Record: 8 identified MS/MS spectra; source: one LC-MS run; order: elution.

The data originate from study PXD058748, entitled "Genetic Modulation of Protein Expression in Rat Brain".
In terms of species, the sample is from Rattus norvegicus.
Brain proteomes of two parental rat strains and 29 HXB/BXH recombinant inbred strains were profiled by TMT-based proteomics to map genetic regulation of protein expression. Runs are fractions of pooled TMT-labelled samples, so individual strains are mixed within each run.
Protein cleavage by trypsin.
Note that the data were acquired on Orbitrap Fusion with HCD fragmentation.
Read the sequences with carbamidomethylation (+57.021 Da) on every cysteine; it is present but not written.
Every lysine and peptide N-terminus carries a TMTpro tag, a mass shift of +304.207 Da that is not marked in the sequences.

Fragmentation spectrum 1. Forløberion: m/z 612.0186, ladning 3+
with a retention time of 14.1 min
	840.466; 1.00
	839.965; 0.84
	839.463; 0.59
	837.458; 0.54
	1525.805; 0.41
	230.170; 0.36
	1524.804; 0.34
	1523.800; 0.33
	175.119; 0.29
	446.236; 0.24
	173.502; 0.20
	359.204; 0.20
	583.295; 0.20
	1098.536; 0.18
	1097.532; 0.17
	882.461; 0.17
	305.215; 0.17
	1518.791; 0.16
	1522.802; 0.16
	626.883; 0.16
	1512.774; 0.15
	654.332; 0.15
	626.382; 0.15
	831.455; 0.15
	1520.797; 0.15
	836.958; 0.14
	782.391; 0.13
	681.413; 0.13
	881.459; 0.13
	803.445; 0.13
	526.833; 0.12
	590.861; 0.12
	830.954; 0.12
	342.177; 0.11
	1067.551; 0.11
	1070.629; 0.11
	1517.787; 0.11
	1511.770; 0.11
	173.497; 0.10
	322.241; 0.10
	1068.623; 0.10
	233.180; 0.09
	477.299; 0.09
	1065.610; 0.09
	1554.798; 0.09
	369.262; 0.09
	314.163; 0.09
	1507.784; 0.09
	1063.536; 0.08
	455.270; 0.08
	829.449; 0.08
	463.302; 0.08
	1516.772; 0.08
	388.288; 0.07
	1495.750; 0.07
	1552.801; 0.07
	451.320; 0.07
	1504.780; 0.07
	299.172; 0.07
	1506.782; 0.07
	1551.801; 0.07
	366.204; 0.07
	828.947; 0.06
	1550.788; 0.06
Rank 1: KSEVQAHSPSR
Reliability: 99%
Runners-up: none found
Elemental formula: C66[13C]14H134N20[15N]4O24
Calculated mass: 1833.0354 Da
Precursor error: -0.8 ppm
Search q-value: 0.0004
Species: Rattus norvegicus
Neutral mass: 1833.034 Da
Stretches of unproven order: S2-E3, P9-S10
Fragment matches:
175.119  y(1)
359.204  y(3)
446.236  y(4)
583.295  y(5)
654.332  y(6)
782.391  y(7)
881.459  y(8)
1097.532  y(10)
369.262  b(1)(2+)
477.299  b(3)(2+)
526.833  b(4)(2+)
590.861  b(5)(2+)
626.382  b(6)(2+)
342.177  y(3)-NH3
305.215  cleaved tag
626.883  b(6)(2+) iso1
1098.536  y(10) iso1

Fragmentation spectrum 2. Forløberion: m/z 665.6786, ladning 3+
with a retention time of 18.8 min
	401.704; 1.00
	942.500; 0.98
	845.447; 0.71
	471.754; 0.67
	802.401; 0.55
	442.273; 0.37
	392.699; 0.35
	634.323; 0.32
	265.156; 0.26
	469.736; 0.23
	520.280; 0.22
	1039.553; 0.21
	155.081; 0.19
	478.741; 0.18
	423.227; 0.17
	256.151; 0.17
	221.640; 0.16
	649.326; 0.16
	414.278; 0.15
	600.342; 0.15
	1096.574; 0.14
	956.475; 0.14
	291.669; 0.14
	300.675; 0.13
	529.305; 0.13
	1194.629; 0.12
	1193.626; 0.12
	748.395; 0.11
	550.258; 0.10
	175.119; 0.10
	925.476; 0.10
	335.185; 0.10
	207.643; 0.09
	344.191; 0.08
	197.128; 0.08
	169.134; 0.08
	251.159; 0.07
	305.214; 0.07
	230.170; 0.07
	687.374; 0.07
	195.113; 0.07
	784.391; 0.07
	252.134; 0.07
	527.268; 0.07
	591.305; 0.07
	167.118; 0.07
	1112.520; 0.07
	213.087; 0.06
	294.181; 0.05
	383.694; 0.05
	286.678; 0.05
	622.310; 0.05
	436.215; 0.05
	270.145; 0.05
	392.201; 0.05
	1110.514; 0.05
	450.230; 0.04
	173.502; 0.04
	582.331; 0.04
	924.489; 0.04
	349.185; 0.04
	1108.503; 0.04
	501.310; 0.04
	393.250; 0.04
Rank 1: HSASDPGPPPVVNSSSR
Reliability: 99%
Runners-up: none found
Elemental formula: C78[13C]7H136N24[15N]2O29
Calculated mass: 1994.0142 Da
Precursor error: -0.1 ppm
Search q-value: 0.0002
Species: Rattus norvegicus
Neutral mass: 1994.014 Da
Stretches of unproven order: none
Fragment matches:
175.119  y(1)
349.185  y(3)
436.215  y(4)
550.258  y(5)
649.326  y(6)
748.395  y(7)
845.447  y(8)
423.227  y(8)(2+)
942.500  y(9)
471.754  y(9)(2+)
1039.553  y(10)
520.280  y(10)(2+)
1096.574  y(11)
1193.626  y(12)
442.273  b(1)
221.640  b(1)(2+)
529.305  b(2)
265.156  b(2)(2+)
600.342  b(3)
300.675  b(3)(2+)
687.374  b(4)
344.191  b(4)(2+)
802.401  b(5)
401.704  b(5)(2+)
450.230  b(6)(2+)
956.475  b(7)
478.741  b(7)(2+)
527.268  b(8)(2+)
924.489  y(9)-H2O
925.476  y(9)-NH3
256.151  b(2)-H2O(2+)
582.331  b(3)-H2O
291.669  b(3)-H2O(2+)
335.185  b(4)-H2O(2+)
784.391  b(5)-H2O
392.699  b(5)-H2O(2+)
469.736  b(7)-H2O(2+)
414.278  a(1)
501.310  a(2)
155.081  internal PG
167.118  internal PP-CO
169.134  internal PV-CO
195.113  internal PP
197.128  internal PV
213.087  internal DP
252.134  internal PGP
294.181  internal PPV
393.250  internal PPVV
305.214  cleaved tag
1194.629  y(12) iso1

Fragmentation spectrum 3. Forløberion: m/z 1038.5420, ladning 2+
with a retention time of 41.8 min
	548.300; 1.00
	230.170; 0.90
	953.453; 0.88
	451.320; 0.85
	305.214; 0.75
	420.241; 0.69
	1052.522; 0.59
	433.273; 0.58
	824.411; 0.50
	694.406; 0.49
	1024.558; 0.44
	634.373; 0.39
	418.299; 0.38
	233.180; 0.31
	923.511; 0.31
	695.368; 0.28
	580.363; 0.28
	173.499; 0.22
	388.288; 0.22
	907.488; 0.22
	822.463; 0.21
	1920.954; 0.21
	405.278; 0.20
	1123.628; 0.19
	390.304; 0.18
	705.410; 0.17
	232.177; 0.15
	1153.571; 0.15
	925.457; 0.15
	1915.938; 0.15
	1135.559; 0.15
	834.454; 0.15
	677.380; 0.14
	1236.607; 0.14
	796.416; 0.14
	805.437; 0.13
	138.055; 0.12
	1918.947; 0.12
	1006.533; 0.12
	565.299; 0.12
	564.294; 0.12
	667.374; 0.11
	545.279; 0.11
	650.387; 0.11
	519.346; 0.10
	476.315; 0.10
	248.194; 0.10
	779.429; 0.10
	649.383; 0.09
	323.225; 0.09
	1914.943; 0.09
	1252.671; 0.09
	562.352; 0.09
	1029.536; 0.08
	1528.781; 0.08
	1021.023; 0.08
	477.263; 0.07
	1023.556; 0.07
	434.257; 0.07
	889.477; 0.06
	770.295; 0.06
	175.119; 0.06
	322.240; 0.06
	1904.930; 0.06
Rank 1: QDFEEVTTQNEK
Reliability: 99%
Runners-up: none found
Elemental formula: C77[13C]14H144N18[15N]4O32
Calculated mass: 2075.0668 Da
Precursor error: +1.3 ppm
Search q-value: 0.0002
Neutral mass: 2075.069 Da
Stretches of unproven order: none
Fragment matches:
451.320  y(1)
580.363  y(2)
694.406  y(3)
822.463  y(4)
923.511  y(5)
1024.558  y(6)
1123.628  y(7)
1252.671  y(8)
1528.781  y(10)
433.273  b(1)
548.300  b(2)
695.368  b(3)
824.411  b(4)
953.453  b(5)
1052.522  b(6)
1153.571  b(7)
562.352  y(2)-H2O
677.380  y(3)-NH3
805.437  y(4)-NH3
1135.559  b(7)-H2O
1236.607  b(8)-H2O
405.278  a(1)
667.374  a(3)
796.416  a(4)
925.457  a(5)
1029.536  prec-H2O(2+)
305.214  cleaved tag

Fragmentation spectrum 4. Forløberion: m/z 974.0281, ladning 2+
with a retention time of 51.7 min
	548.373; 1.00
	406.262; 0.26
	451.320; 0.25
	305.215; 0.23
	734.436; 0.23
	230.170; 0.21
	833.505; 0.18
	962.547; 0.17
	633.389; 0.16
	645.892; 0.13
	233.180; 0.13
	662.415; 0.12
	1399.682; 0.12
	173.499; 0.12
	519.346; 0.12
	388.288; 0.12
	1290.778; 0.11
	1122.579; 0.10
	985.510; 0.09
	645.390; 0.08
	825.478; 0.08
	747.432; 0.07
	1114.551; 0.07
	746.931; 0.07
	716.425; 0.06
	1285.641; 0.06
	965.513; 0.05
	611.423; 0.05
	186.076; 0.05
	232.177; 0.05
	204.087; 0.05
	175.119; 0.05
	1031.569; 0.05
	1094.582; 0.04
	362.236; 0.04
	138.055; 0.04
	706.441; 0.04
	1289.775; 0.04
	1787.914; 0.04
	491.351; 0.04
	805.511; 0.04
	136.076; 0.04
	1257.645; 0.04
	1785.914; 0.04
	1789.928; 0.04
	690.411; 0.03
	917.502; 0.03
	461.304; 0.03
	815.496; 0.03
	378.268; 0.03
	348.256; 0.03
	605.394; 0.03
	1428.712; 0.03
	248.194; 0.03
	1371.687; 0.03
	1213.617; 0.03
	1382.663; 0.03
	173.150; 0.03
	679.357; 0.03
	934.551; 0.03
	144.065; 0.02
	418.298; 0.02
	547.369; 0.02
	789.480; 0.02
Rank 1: TLNTVECYNPK
Reliability: 99%
Runners-up: none found
Elemental formula: C73[13C]14H141N17[15N]4O26S
Calculated mass: 1946.0428 Da
Precursor error: -0.6 ppm
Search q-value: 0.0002
Neutral mass: 1946.042 Da
Stretches of unproven order: none
Fragment matches:
451.320  y(1)
548.373  y(2)
662.415  y(3)
825.478  y(4)
985.510  y(5)
1114.551  y(6)
1213.617  y(7)
1428.712  y(9)
406.262  b(1)
519.346  b(2)
633.389  b(3)
734.436  b(4)
833.505  b(5)
962.547  b(6)
1122.579  b(7)
1285.641  b(8)
1399.682  b(9)
645.390  y(3)-NH3
716.425  b(4)-H2O
815.496  b(5)-H2O
1382.663  b(9)-NH3
378.268  a(1)
491.351  a(2)
605.394  a(3)
706.441  a(4)
805.511  a(5)
934.551  a(6)
1094.582  a(7)
1257.645  a(8)
1371.687  a(9)
965.513  prec-NH3(2+)
136.076  immonium Y
305.215  cleaved tag

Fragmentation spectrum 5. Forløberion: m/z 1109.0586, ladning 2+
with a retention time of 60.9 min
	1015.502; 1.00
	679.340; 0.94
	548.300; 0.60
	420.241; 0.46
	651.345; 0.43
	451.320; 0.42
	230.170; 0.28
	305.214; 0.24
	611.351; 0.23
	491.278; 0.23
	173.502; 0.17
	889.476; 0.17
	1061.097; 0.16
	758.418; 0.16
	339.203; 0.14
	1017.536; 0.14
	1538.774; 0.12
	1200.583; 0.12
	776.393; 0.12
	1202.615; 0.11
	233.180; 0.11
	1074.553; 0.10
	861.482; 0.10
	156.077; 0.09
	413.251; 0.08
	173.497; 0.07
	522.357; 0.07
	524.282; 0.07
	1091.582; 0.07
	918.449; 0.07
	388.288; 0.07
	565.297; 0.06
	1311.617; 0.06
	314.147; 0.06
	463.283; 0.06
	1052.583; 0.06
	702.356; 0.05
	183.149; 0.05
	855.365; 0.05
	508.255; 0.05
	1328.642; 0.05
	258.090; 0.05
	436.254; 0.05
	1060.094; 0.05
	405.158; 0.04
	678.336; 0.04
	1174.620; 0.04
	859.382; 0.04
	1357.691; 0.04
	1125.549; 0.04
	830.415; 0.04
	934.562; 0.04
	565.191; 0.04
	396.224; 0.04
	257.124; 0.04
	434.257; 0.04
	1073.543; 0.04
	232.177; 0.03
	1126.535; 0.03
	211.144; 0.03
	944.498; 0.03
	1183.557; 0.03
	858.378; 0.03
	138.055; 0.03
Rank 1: DAGMPIQGQPCFCK
Reliability: 99%
Runners-up: none found
Elemental formula: C83[13C]14H155N21[15N]4O27S3
Calculated mass: 2216.1037 Da
Precursor error: -0.5 ppm
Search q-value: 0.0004
Neutral mass: 2216.103 Da
Stretches of unproven order: none
Fragment matches:
451.320  y(1)
611.351  y(2)
758.418  y(3)
918.449  y(4)
1015.502  y(5)
1200.583  y(7)
1328.642  y(8)
1538.774  y(10)
420.241  b(1)
491.278  b(2)
548.300  b(3)
679.340  b(4)
776.393  b(5)
889.476  b(6)
1017.536  b(7)
1074.553  b(8)
1202.615  b(9)
1126.535  y(6)-NH3
1183.557  y(7)-NH3
1311.617  y(8)-NH3
463.283  a(2)
651.345  a(4)
861.482  a(6)
1174.620  a(9)
183.149  internal PI-CO
211.144  internal PI
258.090  internal PC
314.147  internal QGQ
339.203  internal PIQ
396.224  internal PIQG
405.158  internal PCF
524.282  internal PIQGQ
565.191  internal PCFC
305.214  cleaved tag

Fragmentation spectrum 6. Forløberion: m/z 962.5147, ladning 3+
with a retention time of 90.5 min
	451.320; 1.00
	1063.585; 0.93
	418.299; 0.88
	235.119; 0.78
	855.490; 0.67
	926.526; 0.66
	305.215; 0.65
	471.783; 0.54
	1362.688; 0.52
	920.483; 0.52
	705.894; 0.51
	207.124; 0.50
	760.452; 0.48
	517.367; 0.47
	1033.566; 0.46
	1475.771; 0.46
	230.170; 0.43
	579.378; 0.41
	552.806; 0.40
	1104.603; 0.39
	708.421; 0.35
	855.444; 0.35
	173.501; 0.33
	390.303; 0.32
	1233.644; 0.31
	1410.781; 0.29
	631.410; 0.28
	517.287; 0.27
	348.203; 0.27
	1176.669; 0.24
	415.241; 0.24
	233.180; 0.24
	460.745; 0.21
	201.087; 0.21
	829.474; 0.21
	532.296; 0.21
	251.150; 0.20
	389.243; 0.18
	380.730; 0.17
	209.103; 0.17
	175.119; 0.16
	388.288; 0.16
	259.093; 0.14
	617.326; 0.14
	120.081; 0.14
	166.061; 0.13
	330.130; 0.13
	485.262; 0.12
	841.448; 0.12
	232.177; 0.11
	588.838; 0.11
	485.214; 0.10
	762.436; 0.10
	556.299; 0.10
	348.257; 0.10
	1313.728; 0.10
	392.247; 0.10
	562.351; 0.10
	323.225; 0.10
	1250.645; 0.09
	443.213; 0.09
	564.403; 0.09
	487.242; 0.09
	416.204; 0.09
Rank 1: LVNECLAEELPHIHAFEQK
Reliability: 90%
Runners-up: none found
Elemental formula: C117[13C]14H207N29[15N]4O37S
Calculated mass: 2884.5402 Da
Precursor error: -6.2 ppm
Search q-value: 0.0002
Neutral mass: 2884.522 Da
Stretches of unproven order: none
Fragment matches:
451.320  y(1)
579.378  y(2)
708.421  y(3)
855.490  y(4)
926.526  y(5)
1063.585  y(6)
532.296  y(6)(2+)
1176.669  y(7)
588.838  y(7)(2+)
1313.728  y(8)
1410.781  y(9)
705.894  y(9)(2+)
762.436  y(10)(2+)
418.299  b(1)
517.367  b(2)
631.410  b(3)
760.452  b(4)
920.483  b(5)
1033.566  b(6)
1104.603  b(7)
1233.644  b(8)
1362.688  b(9)
1475.771  b(10)
855.444  b(12)(2+)
562.351  y(2)-NH3
390.303  a(1)
201.087  internal AE
207.124  internal PH-CO
209.103  internal HA
235.119  internal PH
251.150  internal HI
259.093  internal EE
330.130  internal AEE
348.203  internal LPH
443.213  internal LAEE
485.214  internal HAFE
485.262  internal PHIH
556.299  internal PHIHA
120.081  immonium F
305.215  cleaved tag

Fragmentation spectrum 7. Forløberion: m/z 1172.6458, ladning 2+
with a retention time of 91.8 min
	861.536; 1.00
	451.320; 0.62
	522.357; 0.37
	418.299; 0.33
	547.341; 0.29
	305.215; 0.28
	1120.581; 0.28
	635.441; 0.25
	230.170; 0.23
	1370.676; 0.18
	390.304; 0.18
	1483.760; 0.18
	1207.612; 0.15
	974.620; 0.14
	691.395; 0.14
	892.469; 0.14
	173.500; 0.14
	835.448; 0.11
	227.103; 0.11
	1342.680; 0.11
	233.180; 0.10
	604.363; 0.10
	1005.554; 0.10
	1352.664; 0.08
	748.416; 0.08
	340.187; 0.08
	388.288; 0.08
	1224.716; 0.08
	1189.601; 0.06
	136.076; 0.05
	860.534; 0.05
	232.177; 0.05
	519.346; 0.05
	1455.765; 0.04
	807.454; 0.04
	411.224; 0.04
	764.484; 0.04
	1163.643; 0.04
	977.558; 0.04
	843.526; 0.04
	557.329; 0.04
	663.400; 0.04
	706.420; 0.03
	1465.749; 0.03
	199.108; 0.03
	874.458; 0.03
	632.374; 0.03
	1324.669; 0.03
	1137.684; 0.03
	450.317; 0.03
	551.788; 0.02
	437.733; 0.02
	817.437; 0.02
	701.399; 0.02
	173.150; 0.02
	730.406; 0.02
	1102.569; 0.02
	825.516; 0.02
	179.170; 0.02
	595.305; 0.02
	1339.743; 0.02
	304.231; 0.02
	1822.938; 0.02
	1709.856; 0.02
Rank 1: LEGSGSGLDSYLPELAK
Reliability: 99%
Runners-up: none found
Elemental formula: C92[13C]14H172N20[15N]4O34
Calculated mass: 2343.2819 Da
Precursor error: -2.1 ppm
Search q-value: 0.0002
Species: Rattus norvegicus
Neutral mass: 2343.277 Da
Stretches of unproven order: none
Fragment matches:
451.320  y(1)
522.357  y(2)
635.441  y(3)
764.484  y(4)
861.536  y(5)
974.620  y(6)
1137.684  y(7)
1224.716  y(8)
1339.743  y(9)
418.299  b(1)
547.341  b(2)
604.363  b(3)
691.395  b(4)
748.416  b(5)
835.448  b(6)
892.469  b(7)
1005.554  b(8)
1120.581  b(9)
1207.612  b(10)
1370.676  b(11)
1483.760  b(12)
1709.856  b(14)
1822.938  b(15)
843.526  y(5)-H2O
730.406  b(5)-H2O
817.437  b(6)-H2O
874.458  b(7)-H2O
1102.569  b(9)-H2O
1189.601  b(10)-H2O
1352.664  b(11)-H2O
1465.749  b(12)-H2O
390.304  a(1)
519.346  a(2)
663.400  a(4)
807.454  a(6)
977.558  a(8)
1342.680  a(11)
1455.765  a(12)
1163.643  prec-H2O(2+)
199.108  internal PE-CO
227.103  internal PE
340.187  internal LPE
411.224  internal PELA
136.076  immonium Y
305.215  cleaved tag

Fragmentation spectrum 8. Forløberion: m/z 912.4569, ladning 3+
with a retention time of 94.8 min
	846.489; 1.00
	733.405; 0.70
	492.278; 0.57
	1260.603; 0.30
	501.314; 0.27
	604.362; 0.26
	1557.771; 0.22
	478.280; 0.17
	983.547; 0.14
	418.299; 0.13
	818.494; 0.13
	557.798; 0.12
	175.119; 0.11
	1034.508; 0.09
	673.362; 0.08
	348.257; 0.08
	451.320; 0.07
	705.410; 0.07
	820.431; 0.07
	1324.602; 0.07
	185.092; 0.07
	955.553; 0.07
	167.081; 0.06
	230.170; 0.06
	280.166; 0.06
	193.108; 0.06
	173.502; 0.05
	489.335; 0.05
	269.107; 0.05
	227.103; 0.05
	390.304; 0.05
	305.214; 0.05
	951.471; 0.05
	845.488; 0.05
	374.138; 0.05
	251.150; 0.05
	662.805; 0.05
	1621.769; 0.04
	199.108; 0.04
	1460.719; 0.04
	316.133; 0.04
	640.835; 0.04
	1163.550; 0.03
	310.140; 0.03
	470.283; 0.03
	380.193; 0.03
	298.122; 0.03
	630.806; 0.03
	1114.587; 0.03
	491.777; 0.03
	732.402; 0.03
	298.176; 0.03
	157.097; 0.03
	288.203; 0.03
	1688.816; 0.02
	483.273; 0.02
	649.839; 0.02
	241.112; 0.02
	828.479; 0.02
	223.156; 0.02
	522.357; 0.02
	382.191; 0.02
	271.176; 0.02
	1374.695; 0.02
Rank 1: LADELHMPSLPEM(ox)MFGDNVLR
Reliability: 95%
Runners-up: none found
Elemental formula: C113[13C]7H192N28[15N]2O36S3
Calculated mass: 2734.3453 Da
Precursor error: +1.3 ppm
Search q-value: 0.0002
Neutral mass: 2734.349 Da
Stretches of unproven order: P8-S9, P11-M13, G16-D17, N18-V19
Fragment matches:
175.119  y(1)
288.203  y(2)
501.314  y(4)
673.362  y(6)
820.431  y(7)
951.471  y(8)
1324.602  y(11)
662.805  y(11)(2+)
1621.769  y(14)
418.299  b(1)
489.335  b(2)
604.362  b(3)
733.405  b(4)
846.489  b(5)
983.547  b(6)
492.278  b(6)(2+)
1114.587  b(7)
557.798  b(7)(2+)
649.839  b(9)(2+)
271.176  y(2)-NH3
1034.508  y(9)-CH4SO
1163.550  y(10)-CH4SO
1260.603  y(11)-CH4SO
630.806  y(11)-CH4SO(2+)
1460.719  y(13)-CH4SO
1557.771  y(14)-CH4SO
1688.816  y(15)-CH4SO
828.479  b(5)-H2O
483.273  b(6)-H2O(2+)
640.835  b(9)-H2O(2+)
390.304  a(1)
705.410  a(4)
818.494  a(5)
955.553  a(6)
157.097  internal PS-CO
167.081  internal PS-H2O
185.092  internal PS
199.108  internal PE-CO
223.156  internal LH-CO
227.103  internal PE
241.112  internal HM-CO
251.150  internal LH
269.107  internal HM
280.166  internal PSL-H2O
298.122  internal MPS-H2O
298.176  internal PSL
316.133  internal MPS
374.138  internal PEM(ox)
380.193  internal ELH
382.191  internal LHM
305.214  cleaved tag